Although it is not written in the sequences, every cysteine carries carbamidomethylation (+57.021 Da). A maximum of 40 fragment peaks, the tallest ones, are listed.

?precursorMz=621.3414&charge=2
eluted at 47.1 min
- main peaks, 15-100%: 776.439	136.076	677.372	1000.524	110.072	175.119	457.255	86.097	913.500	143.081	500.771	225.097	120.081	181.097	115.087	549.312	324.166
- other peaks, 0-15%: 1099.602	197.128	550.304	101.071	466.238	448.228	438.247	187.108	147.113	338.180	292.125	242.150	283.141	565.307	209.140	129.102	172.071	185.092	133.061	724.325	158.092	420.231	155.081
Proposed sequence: AAVSHVQQVFR
Estimated probability: 0.99
Mods: none; Molecular formula: C55H88N18O15; Calculated mass: 1240.6677 Da; Mass error: +0.5 ppm; Precursor neutral mass: 1240.668 Da
Peak assignments: 175.119 y1 +R | 549.312 y4 +QVF | 677.372 y5 +Q | 776.439 y6 +V | 913.500 y7 +H | 457.255 y7++ | 1000.524 y8 +S | 500.771 y8++ | 1099.602 y9 +V | 550.304 y9++ | 143.081 b2 +AA | 242.150 b3 +V | 466.238 b5 +SH | 565.307 b6 +V | 158.092 y1-NH3 | 448.228 b5-H2O | 338.180 b7-H2O++ | 115.087 a2 | 438.247 a5 | 187.108 int. VS | 225.097 int. SH | 324.166 int. VSH | 101.071 immonium Q | 110.072 immonium H | 120.081 immonium F

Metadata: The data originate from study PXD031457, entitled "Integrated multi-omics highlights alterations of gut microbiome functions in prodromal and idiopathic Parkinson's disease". Recorded for this sample: organism: human gut metagenome; material: feces. Proteins were digested with trypsin. Which instrument? Q Exactive HF.